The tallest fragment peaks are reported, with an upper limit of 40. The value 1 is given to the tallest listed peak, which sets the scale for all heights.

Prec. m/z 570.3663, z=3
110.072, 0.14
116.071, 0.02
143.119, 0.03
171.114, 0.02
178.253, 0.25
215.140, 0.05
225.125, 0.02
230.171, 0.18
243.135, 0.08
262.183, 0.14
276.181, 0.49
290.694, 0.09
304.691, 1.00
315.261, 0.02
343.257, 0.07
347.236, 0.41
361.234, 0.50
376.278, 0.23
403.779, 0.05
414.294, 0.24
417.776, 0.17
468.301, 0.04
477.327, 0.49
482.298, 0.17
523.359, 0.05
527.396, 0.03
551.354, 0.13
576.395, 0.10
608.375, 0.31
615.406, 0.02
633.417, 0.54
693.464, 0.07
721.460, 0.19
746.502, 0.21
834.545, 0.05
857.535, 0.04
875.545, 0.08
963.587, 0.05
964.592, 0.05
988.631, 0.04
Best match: [+229.1629]-LAHGLLELGVTK[+229.1629]
P(correct): 99%
Other candidates: none found
Modified residues: a TMT 6/10/11-plex tag on the N-terminus and a TMT 6/10/11-plex tag on K12
Formula: C73[13C]8H139N17[15N]2O20
Precursor error: +6.9 ppm
Share of listed intensity explained: 85%
Cleavages seen: 11 of 11
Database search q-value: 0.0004
Organism: Desulfitobacterium hafniense
Measured neutral mass: 1708.077 Da
Order taken from the database: none
Peak assignments: 110.072 is H immonium; 143.119 is GL-28 internal; 171.114 is GL internal; 215.140 is LE-28 internal; 225.125 is LE-18 internal; 230.171 is tag ion; 243.135 is LE internal; 276.181 is b3^2; 304.691 is b4^2; 315.261 is a1; 343.257 is b1; 361.234 is b5^2; 376.278 is y1; 414.294 is b2; 417.776 is b6^2; 477.327 is y2; 482.298 is b7^2; 523.359 is a3; 551.354 is b3; 576.395 is y3; 608.375 is b4; 615.406 is y4-18; 633.417 is y4; 693.464 is a5; 721.460 is b5; 746.502 is y5; 834.545 is b6; 857.535 is y6-18; 875.545 is y6; 963.587 is b7; 964.592 is b7+i; 988.631 is y7

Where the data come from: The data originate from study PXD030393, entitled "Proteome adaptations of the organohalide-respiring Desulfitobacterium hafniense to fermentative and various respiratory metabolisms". organism=Desulfitobacterium hafniense DCB-2. Proteolysis: trypsin. Instrument: Orbitrap Fusion Lumos, HCD.